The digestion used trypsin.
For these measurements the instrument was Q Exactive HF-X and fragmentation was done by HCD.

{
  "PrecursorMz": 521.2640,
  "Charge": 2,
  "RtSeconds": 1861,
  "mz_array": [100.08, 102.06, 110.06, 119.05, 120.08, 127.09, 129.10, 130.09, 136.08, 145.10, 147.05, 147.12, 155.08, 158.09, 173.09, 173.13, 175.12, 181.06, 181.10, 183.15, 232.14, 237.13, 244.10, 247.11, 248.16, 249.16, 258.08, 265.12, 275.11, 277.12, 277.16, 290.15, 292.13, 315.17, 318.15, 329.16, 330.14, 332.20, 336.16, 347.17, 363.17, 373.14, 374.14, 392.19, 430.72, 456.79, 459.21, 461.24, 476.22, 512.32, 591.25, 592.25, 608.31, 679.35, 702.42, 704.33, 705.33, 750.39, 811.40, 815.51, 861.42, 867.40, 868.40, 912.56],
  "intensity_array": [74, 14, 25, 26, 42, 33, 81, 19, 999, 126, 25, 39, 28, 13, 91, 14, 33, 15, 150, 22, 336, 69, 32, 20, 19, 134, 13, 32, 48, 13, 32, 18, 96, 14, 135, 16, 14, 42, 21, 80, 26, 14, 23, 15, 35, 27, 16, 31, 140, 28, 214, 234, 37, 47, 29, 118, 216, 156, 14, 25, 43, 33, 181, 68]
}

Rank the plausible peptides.
YQAAFENAK [0.99]

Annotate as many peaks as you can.
147.12 -> y1+ | 332.20 -> y3+ | 461.24 -> y4+ | 608.31 -> y5+ | 679.35 -> y6+ | 750.39 -> y7+ | 292.13 -> b2+ | 363.17 -> b3+ | 129.10 -> y1-H2O+ | 130.09 -> y1-NH3+ | 315.17 -> y3-NH3+ | 861.42 -> y8-NH3+ | 430.72 -> y8-H2O++ | 275.11 -> b2-NH3+ | 290.15 -> internal AAF | 102.06 -> imm E | 120.08 -> imm F | 136.08 -> imm Y

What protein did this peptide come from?
Zinc ABC transporter substrate-binding protein (CNY62_05500, A0A1D2LNC8, Brochothrix thermosphacta), residues 209 to 217; number of other genes with the same peptide: 1.